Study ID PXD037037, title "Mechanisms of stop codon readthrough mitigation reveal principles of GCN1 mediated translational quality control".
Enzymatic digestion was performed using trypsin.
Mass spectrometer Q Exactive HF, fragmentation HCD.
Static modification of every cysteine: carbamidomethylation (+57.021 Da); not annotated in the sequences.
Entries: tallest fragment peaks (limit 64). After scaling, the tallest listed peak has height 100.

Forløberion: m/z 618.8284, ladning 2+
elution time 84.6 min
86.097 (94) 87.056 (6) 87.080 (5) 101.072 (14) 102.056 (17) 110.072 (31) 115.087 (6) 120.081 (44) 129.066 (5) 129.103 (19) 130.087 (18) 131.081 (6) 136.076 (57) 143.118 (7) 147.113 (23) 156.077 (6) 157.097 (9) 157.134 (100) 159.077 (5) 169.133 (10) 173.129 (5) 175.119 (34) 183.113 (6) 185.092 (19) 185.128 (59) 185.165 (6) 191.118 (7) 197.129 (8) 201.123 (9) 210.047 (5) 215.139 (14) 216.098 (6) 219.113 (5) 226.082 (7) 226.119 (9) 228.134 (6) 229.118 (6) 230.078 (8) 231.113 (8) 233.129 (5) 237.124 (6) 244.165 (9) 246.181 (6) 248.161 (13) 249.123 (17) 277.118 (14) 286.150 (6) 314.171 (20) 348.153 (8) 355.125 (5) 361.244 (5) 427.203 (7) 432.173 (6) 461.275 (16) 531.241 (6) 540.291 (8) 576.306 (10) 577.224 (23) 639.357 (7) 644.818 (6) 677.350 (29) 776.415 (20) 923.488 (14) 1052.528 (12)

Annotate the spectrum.
147.11 (y_1), 246.18 (y_2), 461.28 (y_4), 576.31 (y_5), 677.35 (y_6), 776.42 (y_7), 923.49 (y_8), 1052.53 (y_9), 185.13 (b_2), 314.17 (b_3), 129.10 (y_1-18), 130.09 (y_1-17), 157.13 (a_2), 173.13 (VT-28 internal), 183.11 (VT-18 internal), 201.12 (VT internal), 216.10 (SQ internal), 228.13 (QV internal), 249.12 (EF-28 internal), 277.12 (EF internal), 432.17 (TDSQ internal), 86.10 (Imm-L/I), 101.07 (Imm-Q), 102.06 (Imm-E), 120.08 (Imm-F)

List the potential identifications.
AIEFVTDSQVK
Match probability: 0.99
Alternative assignments: none in contention